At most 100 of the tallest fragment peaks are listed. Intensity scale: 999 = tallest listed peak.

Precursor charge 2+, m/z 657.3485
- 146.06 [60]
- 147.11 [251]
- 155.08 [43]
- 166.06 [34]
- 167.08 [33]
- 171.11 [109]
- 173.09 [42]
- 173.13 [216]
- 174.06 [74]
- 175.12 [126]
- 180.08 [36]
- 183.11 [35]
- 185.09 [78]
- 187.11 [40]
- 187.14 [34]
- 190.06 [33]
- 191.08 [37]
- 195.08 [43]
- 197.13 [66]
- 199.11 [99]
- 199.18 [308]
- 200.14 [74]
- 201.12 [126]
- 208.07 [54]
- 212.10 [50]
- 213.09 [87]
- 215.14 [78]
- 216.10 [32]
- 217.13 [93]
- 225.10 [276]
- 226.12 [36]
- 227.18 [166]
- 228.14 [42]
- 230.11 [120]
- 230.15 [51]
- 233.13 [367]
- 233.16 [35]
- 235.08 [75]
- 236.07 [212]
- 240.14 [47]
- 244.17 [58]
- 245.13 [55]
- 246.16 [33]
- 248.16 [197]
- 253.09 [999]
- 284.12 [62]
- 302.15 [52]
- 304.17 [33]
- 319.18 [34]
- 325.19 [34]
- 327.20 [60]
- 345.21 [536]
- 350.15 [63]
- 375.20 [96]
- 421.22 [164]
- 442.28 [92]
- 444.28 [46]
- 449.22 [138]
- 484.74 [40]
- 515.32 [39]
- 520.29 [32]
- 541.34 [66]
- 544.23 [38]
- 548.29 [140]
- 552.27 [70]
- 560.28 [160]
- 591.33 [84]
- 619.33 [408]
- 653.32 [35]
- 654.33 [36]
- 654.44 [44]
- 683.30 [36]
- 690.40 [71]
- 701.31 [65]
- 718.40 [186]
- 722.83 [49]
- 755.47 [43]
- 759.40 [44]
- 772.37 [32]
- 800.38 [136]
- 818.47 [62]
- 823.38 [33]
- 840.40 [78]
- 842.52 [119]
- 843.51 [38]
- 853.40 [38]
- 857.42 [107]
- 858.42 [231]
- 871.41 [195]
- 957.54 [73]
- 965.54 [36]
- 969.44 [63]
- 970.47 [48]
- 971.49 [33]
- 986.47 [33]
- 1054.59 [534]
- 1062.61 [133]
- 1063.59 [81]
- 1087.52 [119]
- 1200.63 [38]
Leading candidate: unidentified
Measured neutral mass: 1312.682 Da

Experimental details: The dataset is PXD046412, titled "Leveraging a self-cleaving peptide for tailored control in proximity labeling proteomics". The sample material stems from Homo sapiens. Sample conditions: material: cells; extract: streptavidin pull-down of biotinylated proteins. Protease: trypsin. Instrument = Q Exactive HF. Note that fragments of known charge are reported as if singly charged.